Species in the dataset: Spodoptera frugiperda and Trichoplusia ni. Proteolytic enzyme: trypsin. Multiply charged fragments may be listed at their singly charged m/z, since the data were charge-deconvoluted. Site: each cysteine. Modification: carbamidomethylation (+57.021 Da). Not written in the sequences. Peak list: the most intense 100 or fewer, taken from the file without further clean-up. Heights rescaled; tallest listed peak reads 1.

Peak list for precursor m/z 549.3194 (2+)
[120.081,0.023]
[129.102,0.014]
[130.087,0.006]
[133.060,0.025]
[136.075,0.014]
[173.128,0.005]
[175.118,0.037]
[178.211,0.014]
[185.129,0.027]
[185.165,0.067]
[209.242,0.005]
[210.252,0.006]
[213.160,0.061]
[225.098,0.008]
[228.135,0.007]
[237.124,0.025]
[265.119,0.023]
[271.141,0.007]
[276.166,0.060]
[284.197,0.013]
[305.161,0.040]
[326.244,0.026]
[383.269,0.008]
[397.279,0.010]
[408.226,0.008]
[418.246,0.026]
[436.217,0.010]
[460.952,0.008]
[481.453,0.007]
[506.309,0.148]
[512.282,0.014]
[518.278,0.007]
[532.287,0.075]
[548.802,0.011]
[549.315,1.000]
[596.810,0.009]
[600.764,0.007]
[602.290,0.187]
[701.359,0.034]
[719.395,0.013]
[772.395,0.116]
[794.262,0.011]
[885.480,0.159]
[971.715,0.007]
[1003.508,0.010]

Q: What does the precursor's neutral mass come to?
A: M = (m/z − 1.00728) × 2 = 1096.624 Da.

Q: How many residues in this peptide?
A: Length: 10 residues.

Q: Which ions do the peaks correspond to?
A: y1 +R at 175.12; y2 +T at 276.17; y5 +PND at 602.29; y6 +V at 701.36; y7 +A at 772.40; y8 +I at 885.48; b2 +LV at 213.16; b3 +I at 326.24; b4 +A at 397.28; a2 at 185.17; precursor(2+) at 549.32; internal-IA at 185.13; internal-VIA at 284.20

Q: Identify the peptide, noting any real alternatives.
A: LVIAVPNDTR (very strong)